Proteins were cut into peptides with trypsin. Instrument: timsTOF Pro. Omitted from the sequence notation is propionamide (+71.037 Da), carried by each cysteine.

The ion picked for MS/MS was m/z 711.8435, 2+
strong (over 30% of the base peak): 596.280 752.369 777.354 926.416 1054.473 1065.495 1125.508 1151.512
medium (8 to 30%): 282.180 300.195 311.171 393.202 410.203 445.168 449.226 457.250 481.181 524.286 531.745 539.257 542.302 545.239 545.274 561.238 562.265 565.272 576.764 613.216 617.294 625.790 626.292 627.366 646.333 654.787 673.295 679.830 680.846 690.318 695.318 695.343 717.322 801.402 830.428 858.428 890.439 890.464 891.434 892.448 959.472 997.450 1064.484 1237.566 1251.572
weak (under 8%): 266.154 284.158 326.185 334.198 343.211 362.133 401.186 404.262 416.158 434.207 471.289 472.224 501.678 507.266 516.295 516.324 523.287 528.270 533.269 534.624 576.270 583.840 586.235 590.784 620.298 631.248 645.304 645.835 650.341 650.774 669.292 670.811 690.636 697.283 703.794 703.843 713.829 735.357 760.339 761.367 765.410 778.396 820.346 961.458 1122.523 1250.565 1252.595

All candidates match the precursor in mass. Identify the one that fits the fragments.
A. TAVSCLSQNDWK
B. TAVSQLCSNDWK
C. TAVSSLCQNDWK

Chosen: A (TAVSCLSQNDWK).

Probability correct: 0.99
Annotated peaks: 416.16 internal NDW, 445.17 internal SQND, 545.24 y4-NH3, 562.27 y4, 576.27 y9 2+, 617.29 y10-NH3 2+, 625.79 y10 2+, 626.29 y10 2+ M+1, 646.33 b6, 673.30 y5-NH3, 690.32 y5, 760.34 y6-NH3, 777.35 y6, 890.44 y7, 891.43 y7 M+1, 1064.48 y8, 1151.51 y9, 1250.57 y10